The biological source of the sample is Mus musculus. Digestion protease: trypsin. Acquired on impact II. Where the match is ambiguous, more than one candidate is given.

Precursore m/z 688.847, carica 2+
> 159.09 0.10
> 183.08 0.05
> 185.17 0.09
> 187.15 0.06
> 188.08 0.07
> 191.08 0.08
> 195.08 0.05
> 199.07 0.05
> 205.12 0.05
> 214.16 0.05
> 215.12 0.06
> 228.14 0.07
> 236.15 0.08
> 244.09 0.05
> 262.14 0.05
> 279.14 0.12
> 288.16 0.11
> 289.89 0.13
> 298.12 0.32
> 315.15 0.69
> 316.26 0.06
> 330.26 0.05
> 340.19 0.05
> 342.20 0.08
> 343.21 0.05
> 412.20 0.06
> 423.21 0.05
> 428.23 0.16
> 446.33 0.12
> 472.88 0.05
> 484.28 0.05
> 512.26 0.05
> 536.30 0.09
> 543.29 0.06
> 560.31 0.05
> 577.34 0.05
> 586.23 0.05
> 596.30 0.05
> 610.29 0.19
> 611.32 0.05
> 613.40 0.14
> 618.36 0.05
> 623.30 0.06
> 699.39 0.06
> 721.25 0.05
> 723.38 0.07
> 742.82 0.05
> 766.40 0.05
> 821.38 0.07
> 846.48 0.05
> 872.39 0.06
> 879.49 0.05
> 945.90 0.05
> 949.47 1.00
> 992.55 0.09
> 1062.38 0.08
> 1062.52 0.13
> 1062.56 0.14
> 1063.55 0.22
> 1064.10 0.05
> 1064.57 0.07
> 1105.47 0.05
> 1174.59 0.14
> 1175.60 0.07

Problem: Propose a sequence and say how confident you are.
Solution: {"WQLPEIYQGDK": 0.98}

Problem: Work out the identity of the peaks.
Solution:
imm W	159.09
y2+	262.14
b2-NH3+	298.12
b2+	315.15
b3+	428.23
y5+	610.29
y6+	723.38
y8+	949.47
y9+	1062.56